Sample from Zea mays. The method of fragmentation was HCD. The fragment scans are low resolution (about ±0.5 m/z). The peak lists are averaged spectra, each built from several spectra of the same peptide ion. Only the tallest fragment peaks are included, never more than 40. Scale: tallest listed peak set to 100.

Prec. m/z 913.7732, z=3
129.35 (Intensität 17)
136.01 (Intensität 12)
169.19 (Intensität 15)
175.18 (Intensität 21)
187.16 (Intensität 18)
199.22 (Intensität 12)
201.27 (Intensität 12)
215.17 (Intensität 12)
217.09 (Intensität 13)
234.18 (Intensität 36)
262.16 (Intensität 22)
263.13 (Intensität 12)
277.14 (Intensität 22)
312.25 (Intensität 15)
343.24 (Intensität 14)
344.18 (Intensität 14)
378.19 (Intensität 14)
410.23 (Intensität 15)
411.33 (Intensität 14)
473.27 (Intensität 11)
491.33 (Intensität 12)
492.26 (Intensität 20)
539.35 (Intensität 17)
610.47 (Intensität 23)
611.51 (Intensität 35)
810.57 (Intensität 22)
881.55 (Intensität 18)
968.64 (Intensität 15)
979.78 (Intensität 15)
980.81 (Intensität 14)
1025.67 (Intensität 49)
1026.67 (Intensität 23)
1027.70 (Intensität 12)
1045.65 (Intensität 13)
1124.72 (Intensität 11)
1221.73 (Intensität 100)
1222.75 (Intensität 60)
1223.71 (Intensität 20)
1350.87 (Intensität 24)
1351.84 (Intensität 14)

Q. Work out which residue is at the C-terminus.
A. Arginine [R].

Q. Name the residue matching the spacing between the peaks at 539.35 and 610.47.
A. Gap of 71.12 observed, consistent with residue mass 71.04 for alanine (A).

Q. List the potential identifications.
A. NFDDIFEFFDVEPVGSASIAQVHR
How sure: confident
Runners-up: none close

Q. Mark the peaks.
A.
y1 175.18
a2 234.18
b2 262.16
y2 312.25
y3 411.33
b4 492.26
y4 539.35
y5 610.47
y12(2+) 611.51
y7 810.57
y8 881.55
y9 968.64
y10 1025.67
y10 iso1 1026.67
y11 1124.72
y12 1221.73
y12 iso1 1222.75
y13 1350.87
y13 iso1 1351.84

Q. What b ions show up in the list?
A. b2 and b4.

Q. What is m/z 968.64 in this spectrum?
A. You are looking at y9 at m/z 968.64, which corresponds to the last 9 residues (SASIAQVHR), charge 1+.

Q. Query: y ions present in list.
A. y1, y2, y3, y4, y5, y7, y8, y9, y10, y11, y12 and y13.

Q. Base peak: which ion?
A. Ion y12 is the peak at m/z 1221.73: the last 12 residues (PVGSASIAQVHR), charge 1+.